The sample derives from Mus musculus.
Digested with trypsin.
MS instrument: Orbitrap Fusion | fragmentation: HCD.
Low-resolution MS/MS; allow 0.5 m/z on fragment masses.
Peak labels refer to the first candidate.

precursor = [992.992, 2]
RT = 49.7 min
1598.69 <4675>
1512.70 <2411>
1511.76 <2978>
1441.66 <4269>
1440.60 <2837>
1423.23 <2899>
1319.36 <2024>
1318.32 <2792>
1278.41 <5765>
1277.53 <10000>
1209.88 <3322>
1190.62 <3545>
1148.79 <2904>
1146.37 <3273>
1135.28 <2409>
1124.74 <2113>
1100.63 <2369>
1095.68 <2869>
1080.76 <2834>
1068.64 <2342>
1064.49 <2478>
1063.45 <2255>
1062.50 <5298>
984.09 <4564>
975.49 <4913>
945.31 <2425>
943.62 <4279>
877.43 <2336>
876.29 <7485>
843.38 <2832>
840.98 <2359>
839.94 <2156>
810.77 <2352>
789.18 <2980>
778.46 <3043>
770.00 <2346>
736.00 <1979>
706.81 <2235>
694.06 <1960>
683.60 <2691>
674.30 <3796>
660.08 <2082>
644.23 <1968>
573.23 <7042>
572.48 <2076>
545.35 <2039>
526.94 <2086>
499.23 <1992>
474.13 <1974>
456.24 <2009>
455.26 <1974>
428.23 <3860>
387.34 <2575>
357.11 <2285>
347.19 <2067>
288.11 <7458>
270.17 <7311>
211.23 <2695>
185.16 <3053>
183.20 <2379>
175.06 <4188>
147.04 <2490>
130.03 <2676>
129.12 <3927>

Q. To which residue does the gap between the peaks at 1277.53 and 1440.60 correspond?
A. gap=163.07; residue=tyrosine (Y); residue mass=163.06

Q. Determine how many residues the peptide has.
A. Number of residues: 19.

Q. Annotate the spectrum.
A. 129.12 y(1)-H2O | 147.04 y(1) or a(2) | 175.06 b(2) | 270.17 b(3)-H2O | 288.11 b(3) | 347.19 y(3) | 387.34 b(4) | 456.24 b(5)-H2O | 474.13 b(5) | 545.35 b(6) | 573.23 y(5) | 674.30 y(6) | 876.29 y(8) | 877.43 y(8) isotope | 975.49 y(9) | 984.09 parent-H2O++ | 1062.50 y(10) | 1063.45 y(10) isotope | 1190.62 y(11) | 1277.53 y(12) | 1278.41 y(12) isotope | 1440.60 y(13) | 1511.76 y(14) | 1512.70 y(14) isotope | 1598.69 y(15)

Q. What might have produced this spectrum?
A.
#1 SSLVSAYSQSVSDTPESIK | 0.99

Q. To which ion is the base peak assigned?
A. The peak at m/z 1277.53 is y(12): the last 12 residues (SQSVSDTPESIK), charge 1+.

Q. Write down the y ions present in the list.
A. y3, y5, y6, y8, y9, y10, y11, y12, y13, y14 and y15.